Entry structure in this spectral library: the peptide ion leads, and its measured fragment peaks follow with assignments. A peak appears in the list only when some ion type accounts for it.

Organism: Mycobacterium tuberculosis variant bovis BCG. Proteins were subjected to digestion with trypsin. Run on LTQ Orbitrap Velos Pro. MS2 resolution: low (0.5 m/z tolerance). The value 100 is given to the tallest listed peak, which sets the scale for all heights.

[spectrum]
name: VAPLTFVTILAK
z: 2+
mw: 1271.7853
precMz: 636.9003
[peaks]
545.5:8.1 = y5
546.6:1.7 = y5 isotope
551.9:100.0 = y10 2+
627.5:9.2 = y6-NH3
628.6:1.9 = y6-NH3 isotope
791.6:3.8 = y7
892.6:4.8 = y8
893.6:2.9 = y8 isotope
1102.7:5.6 = y10
1103.8:2.3 = y10 isotope
P(correct): 99%

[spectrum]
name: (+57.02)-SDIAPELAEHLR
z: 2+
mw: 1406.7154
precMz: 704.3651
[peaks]
242.0:4.8 = b2-H2O
260.0:15.1 = b2
345.2:5.5 = a3
373.1:22.2 = b3
374.1:2.5 = b3 isotope
425.3:4.5 = y3
444.2:13.0 = b4
445.2:1.9 = b4 isotope
482.9:13.0 = y8 2+
518.4:9.3 = y9 2+
536.3:6.2 = y4-H2O
554.3:7.1 = y4
575.0:15.8 = y10 2+
625.3:10.6 = y5
626.3:2.4 = y5 isotope
632.5:2.3 = y11 2+
670.3:2.3 = b6
738.4:7.0 = y6
739.4:2.0 = y6 isotope
867.5:3.4 = y7
964.5:100.0 = y8
965.5:39.3 = y8 isotope
1035.5:34.7 = y9
1036.5:14.0 = y9 isotope
1120.5:1.6 = b10
1148.6:6.7 = y10
1149.6:2.6 = y10 isotope
1233.5:2.0 = b11
P(correct): 85%

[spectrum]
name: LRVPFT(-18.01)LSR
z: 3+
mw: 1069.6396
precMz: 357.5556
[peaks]
175.1:5.2 = y1
233.7:5.8 = b4 2+
245.1:6.5 = y2-NH3
253.1:19.5 = b2-NH3
262.2:100.0 = y2
270.2:38.1 = b2
303.2:4.3 = y5 2+
341.3:15.6 = a3
348.8:11.0 = b6 2+
369.2:77.4 = b3
370.2:14.2 = b3 isotope
375.2:8.6 = y3
401.3:18.0 = y7 2+
405.3:20.9 = b7 2+
458.2:31.1 = y4
459.3:5.3 = y4 isotope
479.4:31.7 = y8 2+
605.3:54.2 = y5
606.3:18.7 = y5 isotope
613.4:13.6 = b5
614.4:4.1 = b5 isotope
702.4:5.9 = y6
P(correct): 90%

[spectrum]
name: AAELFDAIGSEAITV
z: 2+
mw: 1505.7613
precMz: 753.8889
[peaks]
532.2:13.7 = y5 or b5
658.3:12.2 = y7-H2O
676.3:61.8 = y7
718.4:22.5 = b7
789.4:24.3 = y8
813.4:6.6 = b8-H2O
831.4:100.0 = b8
860.4:10.5 = y9
888.4:13.5 = b9
975.5:27.1 = y10 or b10
1104.6:11.6 = b11 or y11-H2O
1122.6:7.8 = y11
1175.5:8.6 = b12
1288.6:89.7 = b13
P(correct): 99%